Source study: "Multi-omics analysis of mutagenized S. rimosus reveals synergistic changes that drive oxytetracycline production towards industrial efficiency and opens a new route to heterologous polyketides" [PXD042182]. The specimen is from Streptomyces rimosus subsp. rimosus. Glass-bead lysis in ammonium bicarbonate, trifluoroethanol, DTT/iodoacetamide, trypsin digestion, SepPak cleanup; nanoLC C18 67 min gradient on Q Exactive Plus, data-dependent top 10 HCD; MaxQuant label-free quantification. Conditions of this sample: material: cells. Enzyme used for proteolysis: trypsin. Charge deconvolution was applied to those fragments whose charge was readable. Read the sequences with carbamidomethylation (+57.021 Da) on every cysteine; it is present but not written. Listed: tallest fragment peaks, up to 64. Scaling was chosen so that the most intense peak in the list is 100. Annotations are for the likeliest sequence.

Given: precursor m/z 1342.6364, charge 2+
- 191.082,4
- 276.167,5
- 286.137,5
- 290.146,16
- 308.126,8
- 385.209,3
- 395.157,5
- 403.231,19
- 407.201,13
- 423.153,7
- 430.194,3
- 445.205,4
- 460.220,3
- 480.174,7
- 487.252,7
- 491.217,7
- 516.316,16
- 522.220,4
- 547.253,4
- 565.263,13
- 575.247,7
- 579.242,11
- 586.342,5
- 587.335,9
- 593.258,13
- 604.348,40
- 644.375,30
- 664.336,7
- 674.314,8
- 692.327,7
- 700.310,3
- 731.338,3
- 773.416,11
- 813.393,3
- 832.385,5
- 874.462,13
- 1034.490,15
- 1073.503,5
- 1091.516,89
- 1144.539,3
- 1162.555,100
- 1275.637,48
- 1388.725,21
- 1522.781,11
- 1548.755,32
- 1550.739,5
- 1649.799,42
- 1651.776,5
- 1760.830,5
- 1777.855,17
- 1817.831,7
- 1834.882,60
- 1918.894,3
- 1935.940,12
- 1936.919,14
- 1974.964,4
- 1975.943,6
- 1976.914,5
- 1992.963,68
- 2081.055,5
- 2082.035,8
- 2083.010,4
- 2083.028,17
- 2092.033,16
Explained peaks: [(290.146, "y2"), (403.231, "y3"), (516.316, "y4"), (644.375, "y6"), (773.416, "y7"), (874.462, "y8"), (1034.490, "y9"), (1091.516, "y10"), (1162.555, "y11"), (1275.637, "y12"), (1388.725, "y13"), (1548.755, "y14"), (1649.799, "y15"), (1777.855, "y16"), (1834.882, "y17"), (1935.940, "y18"), (1992.963, "y19"), (2092.033, "y20"), (286.137, "b3"), (430.194, "b5"), (593.258, "b6"), (692.327, "b7"), (1073.503, "y10-H2O"), (1144.539, "y11-H2O"), (1760.830, "y16-NH3"), (1918.894, "y18-NH3"), (1975.943, "y19-NH3"), (575.247, "b6-H2O"), (674.314, "b7-H2O"), (731.338, "b8-H2O"), (832.385, "b9-H2O"), (565.263, "a6"), (308.126, "internal-SGY"), (423.153, "internal-DSGY")]
Peptide call: GIDSGYVGTGQTCLLAGCTEGAIIDR (prob. 0.99)
Intensity explained: 76%
Backbone bonds with an ion: 20 of 25
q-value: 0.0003
Protein match: DUF1611 domain-containing protein (SRIMR7_33125, A0ABY3Z9L2)
Residues: 199-224
Observed mass: 2683.258 Da
Order not fixed by the main ion series: G1-D3, S4-G5, G21-A22, D25-R26